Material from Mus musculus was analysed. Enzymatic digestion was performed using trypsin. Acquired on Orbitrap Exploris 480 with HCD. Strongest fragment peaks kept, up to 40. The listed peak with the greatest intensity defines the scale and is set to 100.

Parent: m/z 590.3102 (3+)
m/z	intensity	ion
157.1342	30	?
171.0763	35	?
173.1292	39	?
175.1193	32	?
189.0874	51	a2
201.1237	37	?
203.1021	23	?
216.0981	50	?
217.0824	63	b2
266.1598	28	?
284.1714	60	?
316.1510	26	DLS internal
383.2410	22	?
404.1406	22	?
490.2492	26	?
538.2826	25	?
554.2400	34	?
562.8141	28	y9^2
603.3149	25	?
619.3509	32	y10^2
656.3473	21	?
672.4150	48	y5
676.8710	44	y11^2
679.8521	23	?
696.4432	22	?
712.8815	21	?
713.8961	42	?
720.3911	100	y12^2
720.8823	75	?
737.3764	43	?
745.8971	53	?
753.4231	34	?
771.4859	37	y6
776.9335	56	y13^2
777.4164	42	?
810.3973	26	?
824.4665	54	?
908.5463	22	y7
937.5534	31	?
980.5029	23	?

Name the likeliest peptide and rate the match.
  TDLSDLTDHVQQLRK	99%

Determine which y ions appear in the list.
y5, y6, y7, y9, y10, y11, y12 and y13.

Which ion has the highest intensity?
Ion: y12^2. m/z: 720.3911. Corresponds to the last 12 residues (SDLTDHVQQLRK), charge 2+.

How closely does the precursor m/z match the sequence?
The mass error is -1.6 ppm, as the calculated m/z is 590.3111.

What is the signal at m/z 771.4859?
m/z 771.4859: y6, the last 6 residues (VQQLRK), charge 1+.